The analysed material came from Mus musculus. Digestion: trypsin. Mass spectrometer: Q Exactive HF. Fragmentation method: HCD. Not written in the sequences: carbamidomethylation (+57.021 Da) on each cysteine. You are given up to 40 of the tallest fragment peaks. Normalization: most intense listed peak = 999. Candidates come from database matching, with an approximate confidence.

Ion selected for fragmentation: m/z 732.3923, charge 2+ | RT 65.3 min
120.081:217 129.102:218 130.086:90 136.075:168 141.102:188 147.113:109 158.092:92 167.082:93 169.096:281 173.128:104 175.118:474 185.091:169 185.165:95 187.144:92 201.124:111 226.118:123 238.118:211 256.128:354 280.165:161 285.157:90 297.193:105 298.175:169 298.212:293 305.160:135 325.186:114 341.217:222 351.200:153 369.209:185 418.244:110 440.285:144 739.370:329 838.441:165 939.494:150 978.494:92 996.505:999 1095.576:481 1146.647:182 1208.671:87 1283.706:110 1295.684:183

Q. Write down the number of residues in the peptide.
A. 15 amino acid residues.

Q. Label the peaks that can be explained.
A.
y1: 175.118
y7: 739.370
y8: 838.441
y9: 939.494
y10: 996.505
y11: 1095.576
y13: 1295.684
b2: 169.096
b3: 256.128
b4: 369.209
y1-NH3: 158.092
y2-NH3: 305.160
y10-H2O: 978.494
b3-H2O: 238.118
b4-H2O: 351.200
a2: 141.102
a4: 341.217
internal PS-H2O: 167.082
internal SL-CO: 173.128
internal PS: 185.091
internal SL: 201.124
internal PSL-H2O: 280.165
internal PSL: 298.175
Imm-F: 120.081

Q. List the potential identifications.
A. APSLVGTVGSVSSFR
Reliability: 99%
Other contenders: none close

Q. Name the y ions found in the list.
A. y1, y7, y8, y9, y10, y11 and y13.

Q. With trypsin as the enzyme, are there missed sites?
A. None were missed.

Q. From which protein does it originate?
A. Keratin, type I cuticular Ha6 (Krt36, B1AQ75), residues 39 to 53.

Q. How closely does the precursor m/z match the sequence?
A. By calculation the m/z is 732.3963, which means an error of -5.4 ppm.